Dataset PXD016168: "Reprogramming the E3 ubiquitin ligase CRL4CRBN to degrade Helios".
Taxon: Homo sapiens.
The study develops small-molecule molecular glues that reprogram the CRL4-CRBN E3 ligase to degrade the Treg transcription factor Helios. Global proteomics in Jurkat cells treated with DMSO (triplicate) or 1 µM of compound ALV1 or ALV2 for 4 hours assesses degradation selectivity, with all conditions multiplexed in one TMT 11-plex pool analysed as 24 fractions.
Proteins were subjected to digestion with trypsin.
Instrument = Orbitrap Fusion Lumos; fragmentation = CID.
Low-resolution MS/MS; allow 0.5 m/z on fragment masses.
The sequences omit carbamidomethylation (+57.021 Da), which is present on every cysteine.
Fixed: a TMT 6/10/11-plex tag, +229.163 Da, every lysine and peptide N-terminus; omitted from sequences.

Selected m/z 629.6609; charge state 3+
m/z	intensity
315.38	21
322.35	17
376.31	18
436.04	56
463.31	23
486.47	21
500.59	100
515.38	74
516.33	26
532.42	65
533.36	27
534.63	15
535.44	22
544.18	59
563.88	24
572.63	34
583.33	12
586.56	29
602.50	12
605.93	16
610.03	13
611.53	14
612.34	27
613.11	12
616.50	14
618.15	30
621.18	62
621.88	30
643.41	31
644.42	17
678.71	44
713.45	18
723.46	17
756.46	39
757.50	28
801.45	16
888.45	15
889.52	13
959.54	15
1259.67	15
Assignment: EFHLNESGDPS(-h2o)SK (0.65); else EFHLNESGD(-h2o)PSSK (0.15); else EFHLNESGDPSS(-h2o)K (0.05); else something else (0.15)
Neutral mass: 1885.961 Da
Peak annotations, taking the likeliest candidate:
mz,ion
315.38,y4++
322.35,b3++
376.31,y1
463.31,y2
500.59,b6++
515.38,y3-NH3
516.33,y3-NH3 isotope
532.42,y3
533.36,y3 isotope
544.18,b7++
572.63,b8++
612.34,y4-NH3
643.41,b3
644.42,b3 isotope
678.71,b10++
756.46,b4 or b12++
801.45,y6
888.45,y7